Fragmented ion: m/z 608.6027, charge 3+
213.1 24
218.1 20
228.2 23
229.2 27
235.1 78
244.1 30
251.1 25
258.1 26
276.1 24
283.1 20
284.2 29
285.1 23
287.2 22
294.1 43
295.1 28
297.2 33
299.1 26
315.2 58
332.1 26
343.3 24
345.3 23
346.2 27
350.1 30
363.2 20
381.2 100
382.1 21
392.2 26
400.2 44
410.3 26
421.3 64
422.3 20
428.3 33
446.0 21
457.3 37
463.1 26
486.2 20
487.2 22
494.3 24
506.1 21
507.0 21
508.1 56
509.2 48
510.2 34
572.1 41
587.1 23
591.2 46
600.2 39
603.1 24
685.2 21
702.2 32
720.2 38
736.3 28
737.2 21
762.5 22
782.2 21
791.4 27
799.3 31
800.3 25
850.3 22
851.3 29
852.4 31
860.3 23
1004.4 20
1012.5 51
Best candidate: HPDAPSDASM(+15.99)NLDYFK
Reliability: very strong
Chemical formula: C79H114N20O28S
Monoisotopic mass: 1822.7832 Da
Error: +1.7 ppm
Explained intensity: 31%
Cleavages seen: 10 of 15
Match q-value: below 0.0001
Residues the ladder does not order: H1-P2, P5-D7, S9-M10, F15-K16
Matched peaks: 235.1 b2+ | 276.1 y2-H2O+ | 294.1 y2+ | 332.1 b3-H2O+ | 343.3 y5++ | 350.1 b3+ | 400.2 y6++ | 421.3 b4+ | 422.3 b4+ 13C | 457.3 y3+ | 572.1 y4+ | 685.2 y5+ | 702.2 y12++ or b7-H2O+ | 720.2 b7+ | 782.2 y6-NH3+ | 791.4 b8+ | 799.3 y6+ | 860.3 b9-H2O+

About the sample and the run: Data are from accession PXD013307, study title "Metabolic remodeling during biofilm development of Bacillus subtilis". Derived from Bacillus subtilis subsp. subtilis NCIB 3610 = ATCC 6051 = DSM 10. Sample conditions: strain: NCIB 3610; material: pellicle biofilm cells; time: 32 h. Peptides were produced with trypsin as the protease. Ions fragmented via HCD. Fragment masses are of low resolution, good to about 0.5 m/z.